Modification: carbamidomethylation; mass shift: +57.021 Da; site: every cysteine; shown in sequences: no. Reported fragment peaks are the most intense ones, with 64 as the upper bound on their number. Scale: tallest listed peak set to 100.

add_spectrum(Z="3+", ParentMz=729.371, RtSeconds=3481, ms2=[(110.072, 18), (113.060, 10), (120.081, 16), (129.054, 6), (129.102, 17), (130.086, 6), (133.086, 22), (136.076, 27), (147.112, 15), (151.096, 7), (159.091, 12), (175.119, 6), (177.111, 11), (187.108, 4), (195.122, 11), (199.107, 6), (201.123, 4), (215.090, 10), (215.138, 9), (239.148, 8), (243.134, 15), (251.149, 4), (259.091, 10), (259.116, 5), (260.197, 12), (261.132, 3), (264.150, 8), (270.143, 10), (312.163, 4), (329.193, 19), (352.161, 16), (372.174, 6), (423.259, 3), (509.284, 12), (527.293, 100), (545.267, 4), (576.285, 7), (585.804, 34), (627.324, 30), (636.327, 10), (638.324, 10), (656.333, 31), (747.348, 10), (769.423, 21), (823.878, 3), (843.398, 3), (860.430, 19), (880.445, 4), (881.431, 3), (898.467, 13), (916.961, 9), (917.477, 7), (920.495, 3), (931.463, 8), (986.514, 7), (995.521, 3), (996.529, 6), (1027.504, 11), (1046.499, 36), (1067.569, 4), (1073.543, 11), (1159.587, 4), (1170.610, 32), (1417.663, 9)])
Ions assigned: y1 (175.12), y3 (329.19), y5 (527.29), y5++ (264.15), y6 (656.33), y7 (769.42), y8 (898.47), y9 (1027.50), b5 (576.29), b7 (747.35), b8 (860.43), b9 (931.46), b10 (1046.50), b11 (1159.59), b13 (1417.66), y3-NH3 (312.16), y5-H2O (509.28), y6-H2O (638.32), y8-H2O (880.45), y8-NH3 (881.43), b8-NH3 (843.40), internal-PT (199.11), internal-LE-CO (215.14), internal-LE (243.13), internal-EE (259.09), internal-LEE (372.17), Imm-Y (136.08)
Assignment: YPMALGNLADLEELEPTPGR
Certainty: strong, 90%
PTMs: none
Calculated monoisotopic mass: 2185.0725 Da
Explained intensity: 51%
Backbone bonds with an ion: 12 of 19
Source protein: Menin (MEN1, O00255)
Residues: 276-295
Organism: Homo sapiens
Measured neutral mass: 2185.091 Da

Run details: The sample under study is from Homo sapiens. Proteins were cut into peptides with trypsin. The fragments were produced by HCD.